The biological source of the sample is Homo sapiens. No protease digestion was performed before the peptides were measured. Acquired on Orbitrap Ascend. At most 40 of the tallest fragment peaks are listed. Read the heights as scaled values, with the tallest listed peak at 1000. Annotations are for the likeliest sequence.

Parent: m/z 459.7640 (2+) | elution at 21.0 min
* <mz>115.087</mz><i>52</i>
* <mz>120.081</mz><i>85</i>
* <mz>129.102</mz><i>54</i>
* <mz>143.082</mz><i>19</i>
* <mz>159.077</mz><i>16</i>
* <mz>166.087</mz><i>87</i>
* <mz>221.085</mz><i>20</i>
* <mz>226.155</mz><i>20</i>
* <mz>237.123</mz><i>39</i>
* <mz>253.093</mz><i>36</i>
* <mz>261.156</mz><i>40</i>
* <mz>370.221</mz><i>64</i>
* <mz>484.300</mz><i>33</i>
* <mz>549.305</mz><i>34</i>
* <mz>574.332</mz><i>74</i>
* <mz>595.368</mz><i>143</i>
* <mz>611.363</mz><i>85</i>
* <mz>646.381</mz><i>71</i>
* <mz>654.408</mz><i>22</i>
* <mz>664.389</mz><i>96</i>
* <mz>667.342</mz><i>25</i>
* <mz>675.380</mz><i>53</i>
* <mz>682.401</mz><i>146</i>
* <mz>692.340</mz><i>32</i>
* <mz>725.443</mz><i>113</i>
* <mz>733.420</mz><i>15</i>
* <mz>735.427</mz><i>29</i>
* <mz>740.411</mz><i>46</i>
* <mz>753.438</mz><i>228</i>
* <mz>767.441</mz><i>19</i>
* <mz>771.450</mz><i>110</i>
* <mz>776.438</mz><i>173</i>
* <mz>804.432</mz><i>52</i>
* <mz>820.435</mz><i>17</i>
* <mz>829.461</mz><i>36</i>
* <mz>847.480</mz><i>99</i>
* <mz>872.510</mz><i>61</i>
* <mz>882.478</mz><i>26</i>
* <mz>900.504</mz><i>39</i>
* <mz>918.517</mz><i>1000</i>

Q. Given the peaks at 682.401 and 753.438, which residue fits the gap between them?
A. A gap of 71.037 fits alanine (A), residue mass 71.037.

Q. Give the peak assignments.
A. 166.09 y1, 237.12 y2, 549.31 y5, 776.44 y7, 847.48 y8, 143.08 b2, 370.22 b4, 595.37 b6, 682.40 b7, 753.44 b8, 664.39 b7-H2O, 735.43 b8-H2O, 115.09 a2, 654.41 a7, 725.44 a8, 918.52 p, 120.08 F immonium

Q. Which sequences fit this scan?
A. AAARPKSAF
Certainty: 99%
Other possibilities: none in contention

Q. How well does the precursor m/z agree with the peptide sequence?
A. m/z (calc) = 459.7614; error = +5.6 ppm.

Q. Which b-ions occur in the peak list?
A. b2, b4, b6, b7 and b8.

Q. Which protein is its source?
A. Melanoma-associated antigen D1 (MAGED1, Q9Y5V3), residues 70 to 78.